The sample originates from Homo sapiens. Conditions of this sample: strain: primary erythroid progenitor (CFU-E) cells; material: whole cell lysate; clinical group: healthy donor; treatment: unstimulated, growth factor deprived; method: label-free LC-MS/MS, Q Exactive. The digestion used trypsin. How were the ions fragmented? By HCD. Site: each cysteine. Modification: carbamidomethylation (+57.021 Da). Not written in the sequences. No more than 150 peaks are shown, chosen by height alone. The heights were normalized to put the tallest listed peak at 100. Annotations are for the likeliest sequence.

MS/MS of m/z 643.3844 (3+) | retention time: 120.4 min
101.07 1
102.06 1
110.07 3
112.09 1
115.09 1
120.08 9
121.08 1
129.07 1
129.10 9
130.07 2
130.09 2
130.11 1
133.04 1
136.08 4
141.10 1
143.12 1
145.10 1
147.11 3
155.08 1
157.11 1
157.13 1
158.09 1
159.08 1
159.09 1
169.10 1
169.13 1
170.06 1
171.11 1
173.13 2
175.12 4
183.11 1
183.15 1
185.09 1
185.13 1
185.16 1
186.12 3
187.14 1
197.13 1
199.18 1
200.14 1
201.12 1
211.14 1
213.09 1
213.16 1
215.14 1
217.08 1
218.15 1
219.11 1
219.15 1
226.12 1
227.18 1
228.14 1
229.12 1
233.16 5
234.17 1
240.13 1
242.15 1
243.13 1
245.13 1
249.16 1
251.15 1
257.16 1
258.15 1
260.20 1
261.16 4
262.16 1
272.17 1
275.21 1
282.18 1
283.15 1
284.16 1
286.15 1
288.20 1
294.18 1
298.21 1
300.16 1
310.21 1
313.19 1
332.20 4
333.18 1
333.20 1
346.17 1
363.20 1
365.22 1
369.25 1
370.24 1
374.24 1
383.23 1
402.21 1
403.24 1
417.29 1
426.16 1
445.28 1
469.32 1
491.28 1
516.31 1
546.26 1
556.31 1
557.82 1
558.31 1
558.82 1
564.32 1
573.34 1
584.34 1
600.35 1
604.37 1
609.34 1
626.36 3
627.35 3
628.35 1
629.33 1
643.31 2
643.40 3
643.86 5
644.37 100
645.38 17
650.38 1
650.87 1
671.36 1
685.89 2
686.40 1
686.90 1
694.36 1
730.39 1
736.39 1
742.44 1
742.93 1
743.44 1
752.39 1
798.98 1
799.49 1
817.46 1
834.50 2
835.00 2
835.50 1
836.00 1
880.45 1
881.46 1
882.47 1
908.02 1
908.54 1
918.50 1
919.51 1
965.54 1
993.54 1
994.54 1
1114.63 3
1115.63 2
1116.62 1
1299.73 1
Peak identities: 147.11 y1 | 275.21 y2 | 491.28 y4 | 604.37 y5 | 918.50 y7 | 1114.63 y9 | 557.82 y9²⁺ | 1299.73 y11 | 650.38 y11²⁺ | 685.89 y12²⁺ | 742.44 y13²⁺ | 798.98 y14²⁺ | 834.50 y15²⁺ | 908.02 y16²⁺ | 261.16 b2 | 332.20 b3 | 445.28 b4 | 129.10 y1-H2O | 130.09 y1-NH3 | 233.16 a2 | 417.29 a4 | 242.15 LAG internal | 257.16 AGK internal | 298.21 ALL internal | 369.25 ALLA internal | 370.24 LAGK internal | 101.07 Q immonium | 102.06 E immonium | 120.08 F immonium | 159.09 W immonium | 121.08 F immonium+i | 130.11 y1-H2O+i | 234.17 a2+i | 262.16 b2+i | 650.87 y11²⁺+i | 742.93 y13²⁺+i | 743.44 y13²⁺+2i | 799.49 y14²⁺+i | 835.00 y15²⁺+i | 835.50 y15²⁺+2i | 836.00 y15²⁺+3i | 919.51 y7+i | 1115.63 y9+i | 1116.62 y9+2i
Likeliest peptide: IFALLAGKPVWQLSEKK (confident, 99%)
Chemical formula: C93H150N22O22 | Calculated mass: 1927.1295 Da | Error: +1.0 ppm | Intensity explained: 25% | Bond coverage: 12 of 16 | Neutral mass: 1927.131 Da